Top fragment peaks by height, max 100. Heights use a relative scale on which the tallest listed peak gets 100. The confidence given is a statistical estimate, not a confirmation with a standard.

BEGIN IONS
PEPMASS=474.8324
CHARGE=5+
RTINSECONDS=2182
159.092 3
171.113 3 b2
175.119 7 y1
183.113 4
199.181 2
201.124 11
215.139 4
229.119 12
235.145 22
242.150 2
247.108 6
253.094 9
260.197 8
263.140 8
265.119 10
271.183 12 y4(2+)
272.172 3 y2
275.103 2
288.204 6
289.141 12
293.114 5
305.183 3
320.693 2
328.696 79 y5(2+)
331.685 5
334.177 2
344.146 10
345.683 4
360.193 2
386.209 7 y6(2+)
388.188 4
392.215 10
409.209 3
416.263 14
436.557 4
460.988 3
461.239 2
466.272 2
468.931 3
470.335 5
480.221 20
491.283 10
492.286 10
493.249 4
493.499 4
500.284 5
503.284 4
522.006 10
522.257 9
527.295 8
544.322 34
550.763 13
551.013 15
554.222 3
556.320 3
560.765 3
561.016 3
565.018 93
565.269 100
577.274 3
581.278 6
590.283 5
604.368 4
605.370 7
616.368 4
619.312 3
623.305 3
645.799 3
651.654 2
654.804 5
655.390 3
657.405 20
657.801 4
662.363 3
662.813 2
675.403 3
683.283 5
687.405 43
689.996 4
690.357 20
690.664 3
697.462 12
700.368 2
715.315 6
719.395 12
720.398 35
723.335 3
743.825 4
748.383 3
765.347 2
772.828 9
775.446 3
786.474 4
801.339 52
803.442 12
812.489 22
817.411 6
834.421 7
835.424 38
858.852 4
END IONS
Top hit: LGDDEERESSLRPDDDRIPR
Probability: 90%
Alternative assignments: none in contention
PTMs: none
Formula: C95H156N32O39
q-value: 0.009
Protein match: Eukaryotic translation initiation factor 3 subunit A (EIF3A, A0A061IEX0)
Location: 965-984
Taxon: Cricetulus griseus
Precursor neutral mass: 2369.126 Da
Residues the ladder does not order: L1-G2, D3-D14, R17-I18
Apparently also in the isolation window: HDLNPLIK, charge 2, m/z 475.28; its peaks: b2 253.094, y2 260.197, y4 470.335, b4 480.221, b5 577.274, b6 690.357, y6 697.462, b7 803.442, y7 812.489

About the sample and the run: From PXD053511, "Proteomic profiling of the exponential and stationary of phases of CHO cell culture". Organism: Cricetulus griseus. Cells treated briefly with cycloheximide, pelleted, RIPA lysis with sonication, semi-automated SP3 tryptic digestion; nano-LC C18 (50 cm PepMap) 140 min gradient, Orbitrap Eclipse positive-mode DDA with HCD, Orbitrap MS2. Experimental condition: strain: CHO-K1GS (non-antibody producing); material: cell pellet; medium: CD FortiCHO with 4 mM L-glutamine; treatment: cycloheximide before harvest; dose: 100 µg/ml for 5 min; time: 96 h (exponential phase). The proteins were cleaved with trypsin. Data were collected with HCD fragmentation on Orbitrap Eclipse.